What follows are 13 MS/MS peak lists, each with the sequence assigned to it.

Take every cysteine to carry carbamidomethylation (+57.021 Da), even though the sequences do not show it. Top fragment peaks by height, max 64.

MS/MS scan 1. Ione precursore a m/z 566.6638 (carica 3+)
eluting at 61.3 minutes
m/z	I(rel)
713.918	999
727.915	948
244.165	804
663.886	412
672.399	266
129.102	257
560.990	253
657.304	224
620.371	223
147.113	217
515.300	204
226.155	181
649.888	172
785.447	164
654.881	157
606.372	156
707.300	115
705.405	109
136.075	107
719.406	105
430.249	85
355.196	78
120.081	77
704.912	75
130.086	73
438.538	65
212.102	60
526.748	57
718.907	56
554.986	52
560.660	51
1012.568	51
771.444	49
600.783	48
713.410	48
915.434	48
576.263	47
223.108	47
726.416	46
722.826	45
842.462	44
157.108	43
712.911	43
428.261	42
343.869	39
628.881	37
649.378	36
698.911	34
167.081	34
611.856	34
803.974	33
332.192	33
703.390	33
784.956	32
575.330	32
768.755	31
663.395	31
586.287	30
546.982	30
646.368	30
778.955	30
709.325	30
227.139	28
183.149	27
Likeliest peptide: RLSAFQRLGPLSQPK
Certainty: 0.99
Molecular formula: C76H128N24O20; Theoretical neutral mass: 1696.9737 Da; Precursor error: -2.4 ppm
Identified fragments: 120.081 is imm(F); 129.102 is y1-H2O; 130.086 is y1-NH3; 147.113 is y1; 226.155 is y2-H2O; 227.139 is y2-NH3; 244.165 is y2; 355.196 is y3-NH3; 428.261 is b4; 430.249 is b7(2+); 515.300 is b9(2+); 560.660 is prec-H2O(3+); 560.990 is prec-NH3(3+); 575.330 is b5; 611.856 is b11-NH3(2+); 620.371 is b11(2+); 654.881 is b12-H2O(2+); 663.886 is b12(2+); 703.390 is b6; 718.907 is b13-H2O(2+); 719.406 is b13-NH3(2+); 726.416 is y7; 727.915 is b13(2+); 771.444 is y14(2+); 842.462 is b7-NH3; 1012.568 is b9-NH3

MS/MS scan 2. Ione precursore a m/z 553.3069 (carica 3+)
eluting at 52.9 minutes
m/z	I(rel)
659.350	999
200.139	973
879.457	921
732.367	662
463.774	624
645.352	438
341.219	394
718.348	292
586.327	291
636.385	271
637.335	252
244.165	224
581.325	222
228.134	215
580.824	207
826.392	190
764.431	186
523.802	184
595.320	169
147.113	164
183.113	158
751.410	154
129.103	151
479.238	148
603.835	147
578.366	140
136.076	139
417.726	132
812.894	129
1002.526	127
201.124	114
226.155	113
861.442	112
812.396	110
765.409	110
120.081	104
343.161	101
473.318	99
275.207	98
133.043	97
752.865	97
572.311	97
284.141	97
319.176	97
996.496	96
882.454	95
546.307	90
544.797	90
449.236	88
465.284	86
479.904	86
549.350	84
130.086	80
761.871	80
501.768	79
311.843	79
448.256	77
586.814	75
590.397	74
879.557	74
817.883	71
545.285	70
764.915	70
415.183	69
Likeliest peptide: RELFADSRLTQPPK
Certainty: 0.99
Molecular formula: C73H120N22O22; Theoretical neutral mass: 1656.8948 Da; Precursor error: +2.5 ppm
Identified fragments: 120.081 is imm(F); 129.103 is y1-H2O; 130.086 is y1-NH3; 147.113 is y1; 226.155 is y2-H2O; 244.165 is y2; 341.219 is y3; 463.774 is y8(2+); 544.797 is b9(2+); 546.307 is b4; 586.814 is b10-NH3(2+); 595.320 is b10(2+); 659.350 is b11(2+); 732.367 is b6; 751.410 is y13(2+)

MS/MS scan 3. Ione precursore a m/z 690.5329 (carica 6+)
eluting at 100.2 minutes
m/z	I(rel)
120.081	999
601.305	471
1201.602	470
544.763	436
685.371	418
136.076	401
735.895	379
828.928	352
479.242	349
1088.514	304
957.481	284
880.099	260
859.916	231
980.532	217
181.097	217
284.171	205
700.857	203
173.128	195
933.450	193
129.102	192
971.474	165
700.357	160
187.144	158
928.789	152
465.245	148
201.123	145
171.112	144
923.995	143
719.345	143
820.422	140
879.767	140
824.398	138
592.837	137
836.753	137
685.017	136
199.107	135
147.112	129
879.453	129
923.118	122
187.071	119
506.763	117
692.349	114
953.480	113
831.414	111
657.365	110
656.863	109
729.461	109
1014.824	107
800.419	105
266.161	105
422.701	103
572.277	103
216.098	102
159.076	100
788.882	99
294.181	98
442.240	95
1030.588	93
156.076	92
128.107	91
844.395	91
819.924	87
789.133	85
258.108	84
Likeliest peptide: VTLGTQPTVLRSFRSLSTTNIFACSDRPTVIFSSNHK
Certainty: 0.90
Molecular formula: C181H293N53O56S; Theoretical neutral mass: 4137.1429 Da; Precursor error: +2.6 ppm
Identified fragments: 120.081 is imm(F); 129.102 is y1-H2O; 147.112 is y1; 173.128 is a2; 201.123 is b2; 266.161 is y2-H2O; 284.171 is y2; 572.277 is y5; 692.349 is y12-NH3(2+); 719.345 is y6; 824.398 is y14(2+); 859.916 is y15(2+); 933.450 is y16(2+)

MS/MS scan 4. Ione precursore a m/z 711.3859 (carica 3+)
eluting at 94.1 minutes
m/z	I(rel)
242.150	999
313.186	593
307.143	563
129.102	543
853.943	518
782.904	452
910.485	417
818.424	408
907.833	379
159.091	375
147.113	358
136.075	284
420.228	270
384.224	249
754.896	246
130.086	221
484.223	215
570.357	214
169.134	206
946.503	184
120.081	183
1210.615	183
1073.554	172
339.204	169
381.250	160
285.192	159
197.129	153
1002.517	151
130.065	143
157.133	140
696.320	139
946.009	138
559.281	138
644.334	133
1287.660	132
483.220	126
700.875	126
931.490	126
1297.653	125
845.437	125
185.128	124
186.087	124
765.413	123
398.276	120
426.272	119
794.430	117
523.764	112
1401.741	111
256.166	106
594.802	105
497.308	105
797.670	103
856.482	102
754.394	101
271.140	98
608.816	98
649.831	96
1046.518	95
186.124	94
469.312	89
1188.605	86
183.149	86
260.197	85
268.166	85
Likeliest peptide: GALALAAGPLSHAAHGFAVLCK
Certainty: 0.99
Molecular formula: C96H154N28O25S; Theoretical neutral mass: 2131.1361 Da; Precursor error: -0.1 ppm
Identified fragments: 120.081 is imm(F); 129.102 is y1-H2O; 130.086 is y1-NH3; 147.113 is y1; 157.133 is internal AL-CO; 185.128 is internal AL; 242.150 is b3; 256.166 is internal ALA; 268.166 is internal GPL; 285.192 is a4; 307.143 is y2; 313.186 is b4; 339.204 is internal AGPL; 398.276 is a5; 420.228 is y3; 426.272 is b5; 469.312 is a6; 497.308 is b6; 754.394 is y14(2+); 782.904 is y15(2+); 794.430 is y7; 818.424 is y16(2+); 845.437 is y17-NH3(2+); 853.943 is y17(2+); 910.485 is y18(2+); 931.490 is y8; 946.009 is y19(2+); 946.503 is y19(2+) iso1; 1002.517 is y9; 1073.554 is y10; 1210.615 is y11; 1297.653 is y12

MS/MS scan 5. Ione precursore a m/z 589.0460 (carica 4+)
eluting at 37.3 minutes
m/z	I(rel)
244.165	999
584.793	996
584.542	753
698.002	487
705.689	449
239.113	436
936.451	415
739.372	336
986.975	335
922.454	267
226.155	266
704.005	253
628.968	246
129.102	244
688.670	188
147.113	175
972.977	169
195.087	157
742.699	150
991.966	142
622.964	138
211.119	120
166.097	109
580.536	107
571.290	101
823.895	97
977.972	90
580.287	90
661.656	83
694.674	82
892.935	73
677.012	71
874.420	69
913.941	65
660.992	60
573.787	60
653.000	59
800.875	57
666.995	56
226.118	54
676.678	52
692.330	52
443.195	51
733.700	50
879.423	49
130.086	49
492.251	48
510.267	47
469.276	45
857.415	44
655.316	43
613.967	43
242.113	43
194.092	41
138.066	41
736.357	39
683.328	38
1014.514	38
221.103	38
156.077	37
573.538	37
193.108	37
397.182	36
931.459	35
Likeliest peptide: HTSALCNACRVASGRTAAPQPK
Certainty: 0.90
Molecular formula: C95H161N35O31S2; Theoretical neutral mass: 2352.1539 Da; Precursor error: +0.4 ppm
Identified fragments: 129.102 is y1-H2O; 130.086 is y1-NH3; 147.113 is y1; 211.119 is a2; 221.103 is b2-H2O; 226.118 is internal PQ; 226.155 is y2-H2O; 239.113 is b2; 244.165 is y2; 397.182 is b4; 469.276 is y4; 492.251 is b5-H2O; 510.267 is b5; 584.542 is prec-H2O(4+); 584.793 is prec-NH3(4+); 628.968 is b18(3+); 653.000 is y18(3+); 676.678 is y19(3+); 677.012 is y19(3+) iso1; 704.005 is b20(3+); 705.689 is y20(3+); 736.357 is b21(3+); 739.372 is y21(3+); 913.941 is y17-NH3(2+); 922.454 is y17(2+); 1014.514 is y19(2+)

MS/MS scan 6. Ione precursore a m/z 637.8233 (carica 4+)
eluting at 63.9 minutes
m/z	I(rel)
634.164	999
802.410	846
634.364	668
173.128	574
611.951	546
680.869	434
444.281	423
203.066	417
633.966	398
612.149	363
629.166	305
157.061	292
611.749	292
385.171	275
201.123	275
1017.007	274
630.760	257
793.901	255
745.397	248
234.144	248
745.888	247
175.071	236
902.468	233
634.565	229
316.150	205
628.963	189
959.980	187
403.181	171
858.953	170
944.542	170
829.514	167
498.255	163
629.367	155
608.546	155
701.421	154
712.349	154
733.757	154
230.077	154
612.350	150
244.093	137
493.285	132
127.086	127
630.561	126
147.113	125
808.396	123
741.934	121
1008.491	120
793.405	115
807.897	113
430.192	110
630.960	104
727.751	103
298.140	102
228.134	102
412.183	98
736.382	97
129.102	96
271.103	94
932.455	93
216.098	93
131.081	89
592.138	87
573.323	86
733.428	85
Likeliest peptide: SDLSINDSINESSEIDKKEPLSK
Certainty: 0.99
Molecular formula: C106H178N28O44; Theoretical neutral mass: 2547.2552 Da; Precursor error: +3.5 ppm
Identified fragments: 129.102 is y1-H2O; 147.113 is y1; 173.128 is internal LS-CO; 175.071 is a2; 201.123 is internal LS; 203.066 is b2; 216.098 is internal NE-CO; 228.134 is internal IN; 230.077 is internal ND; 234.144 is y2; 244.093 is internal NE; 298.140 is b3-H2O; 316.150 is b3; 385.171 is b4-H2O; 403.181 is b4; 430.192 is internal SIND; 444.281 is y4; 498.255 is b5-H2O; 573.323 is y5; 680.869 is y12(2+); 701.421 is y6; 736.382 is y13-H2O(2+); 745.397 is y13(2+); 793.405 is y14-H2O(2+); 793.901 is y14-NH3(2+); 802.410 is y14(2+); 829.514 is y7; 858.953 is y15(2+); 902.468 is y16(2+); 944.542 is y8; 959.980 is y17(2+); 1008.491 is y18-NH3(2+); 1017.007 is y18(2+)

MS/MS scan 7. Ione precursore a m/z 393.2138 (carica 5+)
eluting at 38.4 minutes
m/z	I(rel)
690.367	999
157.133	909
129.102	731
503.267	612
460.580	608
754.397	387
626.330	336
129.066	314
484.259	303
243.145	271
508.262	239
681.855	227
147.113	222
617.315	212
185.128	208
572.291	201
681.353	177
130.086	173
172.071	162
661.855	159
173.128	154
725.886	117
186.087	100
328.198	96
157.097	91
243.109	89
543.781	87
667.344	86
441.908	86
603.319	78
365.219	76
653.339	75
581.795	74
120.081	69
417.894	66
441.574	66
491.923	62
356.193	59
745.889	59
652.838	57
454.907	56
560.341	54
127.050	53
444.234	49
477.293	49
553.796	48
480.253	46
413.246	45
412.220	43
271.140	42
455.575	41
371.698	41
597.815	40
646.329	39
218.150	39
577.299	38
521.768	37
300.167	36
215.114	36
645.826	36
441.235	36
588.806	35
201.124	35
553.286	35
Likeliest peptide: ALGGGVGAGAGAPRRHPDFAK
Certainty: 0.99
Molecular formula: C85H136N30O24; Theoretical neutral mass: 1961.0344 Da; Precursor error: -0.9 ppm
Identified fragments: 120.081 is imm(F); 129.066 is internal GA; 129.102 is y1-H2O; 130.086 is y1-NH3; 147.113 is y1; 157.097 is internal GV; 157.133 is a2; 172.071 is internal GGG; 185.128 is b2; 186.087 is internal GAG; 201.124 is y2-NH3; 218.150 is y2; 271.140 is internal GGGV; 328.198 is a5; 356.193 is b5; 365.219 is y3; 417.894 is y11(3+); 441.574 is y12(3+); 441.908 is y12(3+) iso1; 460.580 is y13(3+); 484.259 is y14(3+); 503.267 is y15(3+); 553.796 is y9-NH3(2+); 577.299 is y5; 653.339 is y12-NH3(2+); 661.855 is y12(2+); 681.855 is y13-NH3(2+); 690.367 is y13(2+); 725.886 is y14(2+); 745.889 is y15-NH3(2+); 754.397 is y15(2+)

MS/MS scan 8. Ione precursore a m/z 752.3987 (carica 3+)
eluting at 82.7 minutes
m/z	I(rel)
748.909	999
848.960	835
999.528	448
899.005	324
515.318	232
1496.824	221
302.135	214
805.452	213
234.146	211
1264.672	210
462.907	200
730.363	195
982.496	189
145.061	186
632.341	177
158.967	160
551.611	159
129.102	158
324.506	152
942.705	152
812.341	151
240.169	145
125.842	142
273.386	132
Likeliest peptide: SGLSDVSLPSLPRSDTQPALSK
Certainty: 0.90
Molecular formula: C96H163N27O35; Theoretical neutral mass: 2254.1805 Da; Precursor error: -2.8 ppm
Identified fragments: 129.102 is y1-H2O; 145.061 is b2; 234.146 is y2; 302.135 is internal SDV; 515.318 is y5; 748.909 is y14(2+); 805.452 is y15(2+); 848.960 is y16(2+); 999.528 is y19(2+); 1496.824 is y14

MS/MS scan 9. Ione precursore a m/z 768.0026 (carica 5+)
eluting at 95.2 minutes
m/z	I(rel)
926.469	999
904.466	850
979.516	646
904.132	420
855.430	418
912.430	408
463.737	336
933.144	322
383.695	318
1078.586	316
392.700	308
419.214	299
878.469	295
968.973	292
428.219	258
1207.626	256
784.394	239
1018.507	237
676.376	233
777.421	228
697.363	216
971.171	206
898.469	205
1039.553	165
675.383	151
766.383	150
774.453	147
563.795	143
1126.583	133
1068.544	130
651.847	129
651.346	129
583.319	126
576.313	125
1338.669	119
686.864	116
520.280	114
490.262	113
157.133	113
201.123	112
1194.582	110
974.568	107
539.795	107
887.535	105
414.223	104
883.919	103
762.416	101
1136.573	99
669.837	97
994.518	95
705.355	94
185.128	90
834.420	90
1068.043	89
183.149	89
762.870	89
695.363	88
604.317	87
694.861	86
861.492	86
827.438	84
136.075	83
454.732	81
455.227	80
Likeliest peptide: TERPVNSAALSPILDHVVLGGGQDAMEVTTTSTRQGK
Certainty: 0.90
Molecular formula: C161H271N49O57S; Theoretical neutral mass: 3834.9534 Da; Precursor error: +6.0 ppm
Identified fragments: 157.133 is internal AL-CO; 185.128 is internal AL; 201.123 is internal LS; 383.695 is b7-H2O(2+); 392.700 is b7(2+); 419.214 is b8-H2O(2+); 428.219 is b8(2+); 454.732 is b9-H2O(2+); 455.227 is b9-NH3(2+); 463.737 is b9(2+); 490.262 is y9(2+); 520.280 is b10(2+); 539.795 is y10(2+); 563.795 is b11(2+); 576.313 is internal PILDH; 583.319 is b5; 604.317 is y11(2+); 669.837 is y12(2+); 675.383 is internal PILDHV; 676.376 is y6; 697.363 is b6; 705.355 is y13(2+); 762.870 is y14(2+); 766.383 is b7-H2O; 777.421 is y7; 784.394 is b7; 827.438 is a8; 855.430 is b8; 878.469 is y8; 883.919 is y17(2+); 898.469 is a9; 904.132 is y26(3+); 904.466 is y26(3+) iso1; 912.430 is y18(2+); 926.469 is b9; 933.144 is y27(3+); 968.973 is y19(2+); 979.516 is y9; 994.518 is y29(3+); 1018.507 is y20(2+); 1039.553 is b10; 1068.043 is y21(2+); 1068.544 is y21(2+) iso1; 1078.586 is y10; 1126.583 is b11; 1136.573 is y22(2+); 1207.626 is y11; 1338.669 is y12

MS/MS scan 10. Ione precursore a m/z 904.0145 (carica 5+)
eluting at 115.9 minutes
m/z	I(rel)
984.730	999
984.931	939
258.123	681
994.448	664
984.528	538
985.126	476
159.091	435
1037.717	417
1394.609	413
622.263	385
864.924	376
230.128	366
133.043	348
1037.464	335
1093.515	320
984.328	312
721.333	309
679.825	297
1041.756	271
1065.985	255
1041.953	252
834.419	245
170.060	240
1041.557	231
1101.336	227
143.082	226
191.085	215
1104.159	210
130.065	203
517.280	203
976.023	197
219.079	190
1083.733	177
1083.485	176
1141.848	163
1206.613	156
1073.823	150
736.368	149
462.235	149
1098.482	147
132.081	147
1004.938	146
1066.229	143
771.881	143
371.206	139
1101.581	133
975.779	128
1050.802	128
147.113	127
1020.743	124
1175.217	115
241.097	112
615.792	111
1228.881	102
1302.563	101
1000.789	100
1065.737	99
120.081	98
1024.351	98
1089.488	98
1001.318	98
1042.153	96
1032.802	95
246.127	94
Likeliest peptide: WALPARMAQAGFYHQPSPSGDDRAMCFTCLVCLVCWEK
Certainty: 0.90
Molecular formula: C198H295N55O55S6; Theoretical neutral mass: 4515.0302 Da; Precursor error: +1.3 ppm
Identified fragments: 120.081 is imm(F); 133.043 is imm(C(cam)); 147.113 is y1; 159.091 is imm(W); 230.128 is a2; 258.123 is b2; 371.206 is b3; 462.235 is y3; 622.263 is y4; 721.333 is y5; 834.419 is y6; 864.924 is b15(2+); 994.448 is y7; 1050.802 is b28(3+); 1093.515 is y8; 1104.159 is b29(3+); 1141.848 is b30(3+); 1302.563 is y21(2+); 1394.609 is y23(2+)

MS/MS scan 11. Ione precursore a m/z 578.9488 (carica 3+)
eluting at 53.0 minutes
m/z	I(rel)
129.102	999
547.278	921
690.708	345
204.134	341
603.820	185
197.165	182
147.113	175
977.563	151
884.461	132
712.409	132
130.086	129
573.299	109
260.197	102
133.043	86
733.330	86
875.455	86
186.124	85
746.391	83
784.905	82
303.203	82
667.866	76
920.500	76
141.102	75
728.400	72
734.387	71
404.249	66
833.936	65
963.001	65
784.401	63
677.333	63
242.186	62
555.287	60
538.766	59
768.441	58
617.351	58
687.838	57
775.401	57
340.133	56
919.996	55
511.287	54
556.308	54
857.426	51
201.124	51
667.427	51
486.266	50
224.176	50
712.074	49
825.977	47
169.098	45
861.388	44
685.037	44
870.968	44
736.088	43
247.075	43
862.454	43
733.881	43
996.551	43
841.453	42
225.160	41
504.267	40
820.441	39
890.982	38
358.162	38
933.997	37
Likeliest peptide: ERLSSCQQELEDLK
Certainty: 0.99
Molecular formula: C70H119N21O28S; Theoretical neutral mass: 1733.8254 Da; Precursor error: -0.5 ppm
Identified fragments: 129.102 is y1-H2O; 130.086 is y1-NH3; 133.043 is imm(C(cam)); 147.113 is y1; 242.186 is y2-H2O; 260.197 is y2; 358.162 is b6-H2O(2+); 486.266 is b4; 504.267 is y4; 555.287 is b5-H2O; 573.299 is b5; 617.351 is y5; 733.330 is b6; 746.391 is y6; 857.426 is y7-NH3; 861.388 is b7

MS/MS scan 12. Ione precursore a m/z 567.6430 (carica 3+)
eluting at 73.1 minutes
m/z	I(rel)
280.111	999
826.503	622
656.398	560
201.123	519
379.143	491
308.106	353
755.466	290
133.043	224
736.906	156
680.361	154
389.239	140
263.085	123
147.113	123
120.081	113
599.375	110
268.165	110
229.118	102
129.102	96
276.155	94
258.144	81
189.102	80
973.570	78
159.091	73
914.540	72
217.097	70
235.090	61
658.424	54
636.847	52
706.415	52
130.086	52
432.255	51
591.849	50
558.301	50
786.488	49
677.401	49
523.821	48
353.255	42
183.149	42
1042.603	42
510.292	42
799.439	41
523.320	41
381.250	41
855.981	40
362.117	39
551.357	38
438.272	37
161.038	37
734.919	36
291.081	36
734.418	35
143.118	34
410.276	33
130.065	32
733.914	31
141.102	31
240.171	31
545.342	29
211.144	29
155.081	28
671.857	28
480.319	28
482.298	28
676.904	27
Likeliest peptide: DILSTEQQQLLREK
Certainty: 0.99
Molecular formula: C72H125N21O26; Theoretical neutral mass: 1699.9105 Da; Precursor error: -1.9 ppm
Identified fragments: 129.102 is y1-H2O; 130.086 is y1-NH3; 147.113 is y1; 201.123 is a2; 229.118 is b2; 258.144 is y2-H2O; 276.155 is y2; 432.255 is y3; 545.342 is y4; 636.847 is y10(2+); 658.424 is y5; 671.857 is y11-NH3(2+); 680.361 is y11(2+); 736.906 is y12(2+); 786.488 is y6; 914.540 is y7; 1042.603 is y8

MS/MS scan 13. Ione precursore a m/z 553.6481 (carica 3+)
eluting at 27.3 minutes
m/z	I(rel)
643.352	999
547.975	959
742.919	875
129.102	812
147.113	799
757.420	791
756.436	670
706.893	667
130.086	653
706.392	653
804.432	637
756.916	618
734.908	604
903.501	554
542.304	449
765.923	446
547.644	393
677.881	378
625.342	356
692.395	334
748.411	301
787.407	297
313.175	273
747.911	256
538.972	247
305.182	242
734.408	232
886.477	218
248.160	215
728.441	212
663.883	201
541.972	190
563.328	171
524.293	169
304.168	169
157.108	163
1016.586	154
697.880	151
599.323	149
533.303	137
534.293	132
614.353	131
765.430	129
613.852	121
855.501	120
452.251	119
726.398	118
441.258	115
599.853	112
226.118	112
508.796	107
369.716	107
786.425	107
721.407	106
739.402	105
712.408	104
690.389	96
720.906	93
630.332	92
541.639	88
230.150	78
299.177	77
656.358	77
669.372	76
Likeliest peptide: RQVGTTLVNRTQGTK
Certainty: 0.99
Molecular formula: C68H123N25O23; Theoretical neutral mass: 1657.9224 Da; Precursor error: +0.1 ppm
Identified fragments: 129.102 is y1-H2O; 130.086 is y1-NH3; 147.113 is y1; 230.150 is y2-H2O; 248.160 is y2; 305.182 is y3; 313.175 is b6-H2O(2+); 369.716 is b7-H2O(2+); 441.258 is b4; 452.251 is y8(2+); 508.796 is y9(2+); 524.293 is b5-H2O; 534.293 is y5; 542.304 is b5; 547.644 is prec-H2O(3+); 547.975 is prec-NH3(3+); 563.328 is b10(2+); 613.852 is b11(2+); 614.353 is b11(2+) iso1; 625.342 is b6-H2O; 643.352 is b6; 669.372 is b12-NH3(2+); 677.881 is b12(2+); 690.389 is y6; 697.880 is b13-NH3(2+); 706.392 is b13(2+); 706.893 is b13(2+) iso1; 728.441 is a7; 742.919 is y14-H2O(2+); 747.911 is b14-H2O(2+); 748.411 is b14-H2O(2+) iso1; 756.436 is b7; 756.916 is b14(2+); 757.420 is b14(2+) iso1; 786.425 is y7-H2O; 787.407 is y7-NH3; 804.432 is y7; 855.501 is b8; 886.477 is y8-NH3; 903.501 is y8; 1016.586 is y9

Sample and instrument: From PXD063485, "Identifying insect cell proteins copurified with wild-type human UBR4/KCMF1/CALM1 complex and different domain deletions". The sample derives from Trichoplusia ni. Experimental condition: strain: High Five cells; material: purified recombinant human UBR4/KCMF1/CALM1 complex with copurified insect proteins; extract: HisTrap affinity and size-exclusion purification. The protein sample was treated with trypsin for digestion. The instrument was Orbitrap Exploris 480, and the fragmentation method was HCD.